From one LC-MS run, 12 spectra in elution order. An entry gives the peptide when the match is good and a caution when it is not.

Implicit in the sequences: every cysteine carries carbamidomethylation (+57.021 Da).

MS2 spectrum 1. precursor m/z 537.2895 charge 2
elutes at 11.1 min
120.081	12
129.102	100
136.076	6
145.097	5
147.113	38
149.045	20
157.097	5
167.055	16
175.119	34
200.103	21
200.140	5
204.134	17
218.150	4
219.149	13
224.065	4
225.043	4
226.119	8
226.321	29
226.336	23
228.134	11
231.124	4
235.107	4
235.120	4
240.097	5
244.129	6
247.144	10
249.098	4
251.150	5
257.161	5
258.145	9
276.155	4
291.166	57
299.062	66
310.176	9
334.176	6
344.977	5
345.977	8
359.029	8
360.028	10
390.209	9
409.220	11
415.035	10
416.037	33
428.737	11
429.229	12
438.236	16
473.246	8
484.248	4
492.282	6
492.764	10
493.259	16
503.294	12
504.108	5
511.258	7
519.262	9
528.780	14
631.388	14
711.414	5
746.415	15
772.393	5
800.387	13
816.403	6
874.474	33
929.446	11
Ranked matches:
1) AQQDKLNTR | probable, 90%
Elemental formula: C43H76N16O16 | Cleavages seen: 6 of 8 | Observed mass: 1072.564 Da
What each peak is:
y1 175.12
b2 200.10
b6-NH3^2+ 334.18
y3 390.21
y7-H2O^2+ 428.74
y7-NH3^2+ 429.23
y8-H2O^2+ 492.76
y8-NH3^2+ 493.26
y4 503.29
p-NH3^2+ 528.78
y5 631.39
y6 746.42
y7 874.47

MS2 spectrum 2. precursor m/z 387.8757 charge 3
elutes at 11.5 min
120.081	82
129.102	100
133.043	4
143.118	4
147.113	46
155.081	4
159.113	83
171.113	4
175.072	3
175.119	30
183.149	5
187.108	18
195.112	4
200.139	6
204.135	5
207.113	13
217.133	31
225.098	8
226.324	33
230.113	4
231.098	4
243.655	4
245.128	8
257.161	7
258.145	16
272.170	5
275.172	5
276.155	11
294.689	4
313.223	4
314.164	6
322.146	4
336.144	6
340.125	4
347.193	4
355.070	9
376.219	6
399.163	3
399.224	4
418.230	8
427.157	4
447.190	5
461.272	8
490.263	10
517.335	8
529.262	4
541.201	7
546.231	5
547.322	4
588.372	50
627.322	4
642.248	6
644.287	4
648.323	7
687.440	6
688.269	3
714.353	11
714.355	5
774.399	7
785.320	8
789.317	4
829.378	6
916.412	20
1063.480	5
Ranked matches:
1) TKQGVTEAAEK | probable, 85%
Elemental formula: C48H84N14O19 | Cleavages seen: 5 of 10 | Observed mass: 1160.605 Da
What each peak is:
y1-H2O 129.10
y1 147.11
y2-H2O 258.15
y2 276.16
y3 347.19
y4 418.23
y5-H2O 529.26
y6 648.32

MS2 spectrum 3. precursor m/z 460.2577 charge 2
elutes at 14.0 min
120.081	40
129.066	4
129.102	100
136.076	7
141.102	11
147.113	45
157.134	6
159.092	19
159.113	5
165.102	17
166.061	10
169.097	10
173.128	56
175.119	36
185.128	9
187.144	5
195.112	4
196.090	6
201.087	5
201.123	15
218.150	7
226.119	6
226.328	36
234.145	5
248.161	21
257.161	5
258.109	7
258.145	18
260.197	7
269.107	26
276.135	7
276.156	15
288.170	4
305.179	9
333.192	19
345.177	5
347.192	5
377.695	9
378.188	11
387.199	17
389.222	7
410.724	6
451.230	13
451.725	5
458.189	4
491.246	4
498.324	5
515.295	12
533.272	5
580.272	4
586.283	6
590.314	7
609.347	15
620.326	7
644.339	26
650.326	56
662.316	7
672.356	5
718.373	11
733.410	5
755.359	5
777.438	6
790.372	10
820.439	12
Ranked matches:
1) VSLEKDTK | probable, 85%
Elemental formula: C39H70N10O15 | Cleavages seen: 5 of 7 | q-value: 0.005 | Observed mass: 918.501 Da
What each peak is:
y1-H2O 129.10
y1 147.11
a2 159.11
b2-H2O 169.10
y2 248.16
y3-H2O 345.18
y7^2+ 410.72
y5 620.33
b6 672.36
y6 733.41
y7 820.44
Probably co-isolated: KQEAEWK, 2+, precursor 459.74. Ions: b2 257.16, y2 333.19, y4 533.27, b5 586.28, y5 662.32, y6 790.37

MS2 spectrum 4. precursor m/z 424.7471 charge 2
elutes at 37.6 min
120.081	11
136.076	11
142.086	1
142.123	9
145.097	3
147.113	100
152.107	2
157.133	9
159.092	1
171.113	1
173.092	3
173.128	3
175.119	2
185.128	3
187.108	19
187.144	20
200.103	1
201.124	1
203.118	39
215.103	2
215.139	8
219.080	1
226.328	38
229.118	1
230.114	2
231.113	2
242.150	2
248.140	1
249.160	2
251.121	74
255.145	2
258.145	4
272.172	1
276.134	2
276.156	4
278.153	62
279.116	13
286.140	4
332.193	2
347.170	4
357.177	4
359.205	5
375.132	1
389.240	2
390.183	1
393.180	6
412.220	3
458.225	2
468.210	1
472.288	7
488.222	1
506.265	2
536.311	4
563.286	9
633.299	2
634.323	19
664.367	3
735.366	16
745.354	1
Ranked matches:
1) LAQFIEK | uncertain, 60%
Observed mass: 847.480 Da
What each peak is:
immonium F 120.08
y1 147.11
a2 157.13
b2 185.13
y2-H2O 258.15
y2 276.16
AQF internal 347.17
y6-H2O^2+ 359.21
y3 389.24
y4 536.31
y5 664.37

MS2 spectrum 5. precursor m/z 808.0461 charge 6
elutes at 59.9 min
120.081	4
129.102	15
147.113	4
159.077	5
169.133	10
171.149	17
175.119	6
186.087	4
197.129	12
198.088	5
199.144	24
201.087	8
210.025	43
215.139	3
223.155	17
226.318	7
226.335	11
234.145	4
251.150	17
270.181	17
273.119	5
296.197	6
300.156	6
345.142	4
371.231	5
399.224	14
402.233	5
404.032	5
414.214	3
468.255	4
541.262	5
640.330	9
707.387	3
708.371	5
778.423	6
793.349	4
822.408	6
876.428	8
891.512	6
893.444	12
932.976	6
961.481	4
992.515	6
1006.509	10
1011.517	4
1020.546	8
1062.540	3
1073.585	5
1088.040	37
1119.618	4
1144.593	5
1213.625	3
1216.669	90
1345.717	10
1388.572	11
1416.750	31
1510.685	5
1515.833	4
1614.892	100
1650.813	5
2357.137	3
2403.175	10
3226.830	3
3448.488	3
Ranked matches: no reliable match
Observed mass: 4842.233 Da

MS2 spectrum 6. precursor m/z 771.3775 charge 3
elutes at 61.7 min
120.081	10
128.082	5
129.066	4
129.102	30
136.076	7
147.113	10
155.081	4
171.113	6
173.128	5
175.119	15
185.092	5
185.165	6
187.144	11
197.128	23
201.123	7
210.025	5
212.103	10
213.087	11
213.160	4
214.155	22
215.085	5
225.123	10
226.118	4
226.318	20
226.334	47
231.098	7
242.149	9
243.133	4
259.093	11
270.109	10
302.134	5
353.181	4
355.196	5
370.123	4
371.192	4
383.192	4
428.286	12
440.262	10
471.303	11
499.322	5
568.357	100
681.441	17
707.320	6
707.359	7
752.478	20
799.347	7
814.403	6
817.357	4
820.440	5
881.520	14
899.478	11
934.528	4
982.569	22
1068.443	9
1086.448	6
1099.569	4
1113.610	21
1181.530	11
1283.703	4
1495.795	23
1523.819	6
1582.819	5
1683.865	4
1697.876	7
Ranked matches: not identified
Observed mass: 2311.111 Da

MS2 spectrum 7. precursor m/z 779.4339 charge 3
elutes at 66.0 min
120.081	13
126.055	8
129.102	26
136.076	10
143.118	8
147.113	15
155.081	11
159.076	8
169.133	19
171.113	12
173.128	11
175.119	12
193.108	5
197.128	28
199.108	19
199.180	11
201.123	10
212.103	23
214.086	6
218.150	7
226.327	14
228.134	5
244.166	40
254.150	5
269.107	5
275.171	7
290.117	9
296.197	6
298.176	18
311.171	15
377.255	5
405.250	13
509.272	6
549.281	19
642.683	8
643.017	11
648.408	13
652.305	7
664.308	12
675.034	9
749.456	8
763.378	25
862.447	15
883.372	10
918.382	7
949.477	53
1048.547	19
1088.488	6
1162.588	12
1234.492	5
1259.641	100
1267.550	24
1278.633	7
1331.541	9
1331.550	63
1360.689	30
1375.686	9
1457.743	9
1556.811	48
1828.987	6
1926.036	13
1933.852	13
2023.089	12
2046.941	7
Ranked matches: unidentified
Observed mass: 2335.280 Da
A peptide near this m/z would explain some peaks: VPTPNVSVVDLTCR, 2+, precursor 778.91. Ions: y1 175.12, b2 197.13, b3 298.18, b5 509.27, y4 549.28, y5 664.31, y6 763.38, y7 862.45, y8 949.48, y9 1048.55, y10 1162.59, y11 1259.64, y12 1360.69, y13 1457.74

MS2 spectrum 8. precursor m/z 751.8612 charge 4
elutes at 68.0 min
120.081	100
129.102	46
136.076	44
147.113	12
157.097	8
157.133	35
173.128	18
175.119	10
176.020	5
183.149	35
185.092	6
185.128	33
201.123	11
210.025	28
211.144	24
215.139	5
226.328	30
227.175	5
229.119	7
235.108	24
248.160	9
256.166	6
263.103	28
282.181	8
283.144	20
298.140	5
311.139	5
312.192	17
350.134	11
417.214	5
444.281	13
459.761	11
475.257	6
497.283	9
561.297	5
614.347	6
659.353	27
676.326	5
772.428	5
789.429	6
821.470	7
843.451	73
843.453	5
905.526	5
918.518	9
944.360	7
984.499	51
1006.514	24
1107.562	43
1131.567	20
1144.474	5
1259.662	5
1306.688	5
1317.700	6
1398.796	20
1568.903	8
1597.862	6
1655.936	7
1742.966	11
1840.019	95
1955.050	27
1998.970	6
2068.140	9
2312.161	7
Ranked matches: unidentified
Observed mass: 3003.416 Da

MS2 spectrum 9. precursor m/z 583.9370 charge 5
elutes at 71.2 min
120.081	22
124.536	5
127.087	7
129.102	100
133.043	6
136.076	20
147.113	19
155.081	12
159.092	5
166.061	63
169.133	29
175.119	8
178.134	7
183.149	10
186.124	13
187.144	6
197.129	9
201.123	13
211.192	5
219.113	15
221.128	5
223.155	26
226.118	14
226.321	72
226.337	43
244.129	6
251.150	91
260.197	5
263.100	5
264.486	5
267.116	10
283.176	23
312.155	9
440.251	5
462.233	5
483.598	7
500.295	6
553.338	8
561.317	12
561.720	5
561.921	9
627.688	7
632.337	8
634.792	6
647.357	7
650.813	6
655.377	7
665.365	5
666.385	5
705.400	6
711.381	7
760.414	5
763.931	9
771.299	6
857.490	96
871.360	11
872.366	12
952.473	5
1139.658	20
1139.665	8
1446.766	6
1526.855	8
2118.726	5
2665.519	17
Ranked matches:
1) IHPVDKLTIQGLKDFAPGKPLNCIIK | probable, 90%
Elemental formula: C134H223N35O35S | Cleavages seen: 8 of 25 | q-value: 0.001 | Observed mass: 2914.649 Da
What each peak is:
immonium F 120.08
y1-H2O 129.10
immonium C(cam) 133.04
y1 147.11
y3^2+ 187.14
a2 223.16
APG internal 226.12
b2 251.15
y2 260.20
PGK internal 283.18
PVD internal 312.16
PVDK internal 440.25
KDFA internal 462.23
PVDKL internal 553.34
y25^5+ 561.32
y5 647.36
y7 857.49
y10 1139.66
y24 2665.52

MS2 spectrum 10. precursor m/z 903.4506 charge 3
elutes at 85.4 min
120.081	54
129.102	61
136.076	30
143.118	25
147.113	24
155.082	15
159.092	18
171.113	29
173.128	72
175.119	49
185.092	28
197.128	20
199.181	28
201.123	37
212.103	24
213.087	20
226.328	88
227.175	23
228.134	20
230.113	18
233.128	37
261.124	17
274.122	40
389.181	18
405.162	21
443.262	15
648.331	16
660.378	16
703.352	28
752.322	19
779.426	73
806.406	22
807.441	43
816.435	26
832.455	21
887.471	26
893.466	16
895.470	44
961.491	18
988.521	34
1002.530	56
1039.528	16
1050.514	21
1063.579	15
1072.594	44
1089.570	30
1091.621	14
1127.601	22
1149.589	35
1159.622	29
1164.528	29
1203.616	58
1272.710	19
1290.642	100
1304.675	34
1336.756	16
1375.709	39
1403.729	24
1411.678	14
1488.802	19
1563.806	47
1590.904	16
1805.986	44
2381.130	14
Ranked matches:
1) KLSQSLGQNSFGENETELKDINEK | uncertain, 60%
Observed mass: 2707.330 Da
What each peak is:
immonium F 120.08
y1-H2O 129.10
y1 147.11
y8 988.52
y9 1089.57
y23^2+ 1290.64
Probably co-isolated: SLQTDSSNTDTALATLEEALSEKER, 3+, precursor 903.78. Ions: y1 175.12, b2 201.12, y5 648.33, y7 832.46, y8 961.49, y10 1203.62, y11 1304.68, y12 1375.71, y22 2381.13

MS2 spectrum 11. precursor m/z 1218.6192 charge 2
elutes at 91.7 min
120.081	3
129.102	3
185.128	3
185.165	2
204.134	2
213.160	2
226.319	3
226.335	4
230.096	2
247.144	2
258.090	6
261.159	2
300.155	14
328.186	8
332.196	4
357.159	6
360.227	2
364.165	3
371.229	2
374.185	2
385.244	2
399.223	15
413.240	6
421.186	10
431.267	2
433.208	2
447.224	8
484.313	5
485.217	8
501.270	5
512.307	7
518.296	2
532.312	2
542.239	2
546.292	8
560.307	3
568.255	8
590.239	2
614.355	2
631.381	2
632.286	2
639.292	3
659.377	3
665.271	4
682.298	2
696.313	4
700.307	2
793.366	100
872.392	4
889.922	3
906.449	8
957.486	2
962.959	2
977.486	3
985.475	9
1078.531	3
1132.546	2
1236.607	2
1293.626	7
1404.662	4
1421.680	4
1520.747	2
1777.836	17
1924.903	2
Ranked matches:
1) EFTPSELLLIGEAAFPVM(ox)VNDK | uncertain, 60%
2) KTQAAAAAAAGRNSGNVTNSYGIGGK picked at isotope +1 | outside chance, 10%
Observed mass: 2435.224 Da
What each peak is under the best match:
immonium F 120.08
y1-H2O 129.10
y11 1236.61
y12 1293.63
Probably co-isolated: VLDALFPCVQGGTTAIPGAFGCGK, 2+, precursor 1218.60. Ions: y2 204.13, b2 213.16, b3 328.19, y3 364.17, b4 399.22, y4 421.19, b5 512.31, y5 568.26, y6 639.29, b6 659.38, y7 696.31, y8 793.37, y9 906.45, y10 977.49, y11 1078.53, y15 1421.68, y16 1520.75, y18 1777.84, y19 1924.90

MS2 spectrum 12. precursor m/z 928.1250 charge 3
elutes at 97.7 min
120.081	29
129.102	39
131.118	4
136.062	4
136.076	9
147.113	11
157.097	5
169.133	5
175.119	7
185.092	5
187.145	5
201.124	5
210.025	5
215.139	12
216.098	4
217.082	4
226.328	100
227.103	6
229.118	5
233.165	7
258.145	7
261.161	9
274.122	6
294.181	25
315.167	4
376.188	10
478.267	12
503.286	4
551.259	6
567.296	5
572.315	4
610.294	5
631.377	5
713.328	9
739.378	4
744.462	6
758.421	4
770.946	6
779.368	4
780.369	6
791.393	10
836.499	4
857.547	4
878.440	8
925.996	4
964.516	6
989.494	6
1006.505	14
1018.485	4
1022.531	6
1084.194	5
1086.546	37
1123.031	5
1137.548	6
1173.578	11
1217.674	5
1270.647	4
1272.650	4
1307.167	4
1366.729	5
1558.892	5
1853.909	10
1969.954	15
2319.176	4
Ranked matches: unknown
Observed mass: 2781.353 Da

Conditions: The origin of the sample is Rattus norvegicus. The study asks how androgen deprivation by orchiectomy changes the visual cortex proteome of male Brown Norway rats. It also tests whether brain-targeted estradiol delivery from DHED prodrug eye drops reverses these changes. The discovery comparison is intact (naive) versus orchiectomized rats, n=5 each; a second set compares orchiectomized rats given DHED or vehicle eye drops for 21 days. Visual cortex homogenized in 8 M urea, reduced, alkylated, trypsin digested, C18 cleanup; nanoLC on PepMap Neo C18 with Orbitrap Exploris 480, positive mode, DDA (90 min gradient) and DIA (60 min, variable 8 m/z windows). Recorded for this sample: strain: Brown Norway; material: visual cortex; treatment: orchiectomy. Proteolysis was carried out with trypsin. Instrument: Orbitrap Exploris 480.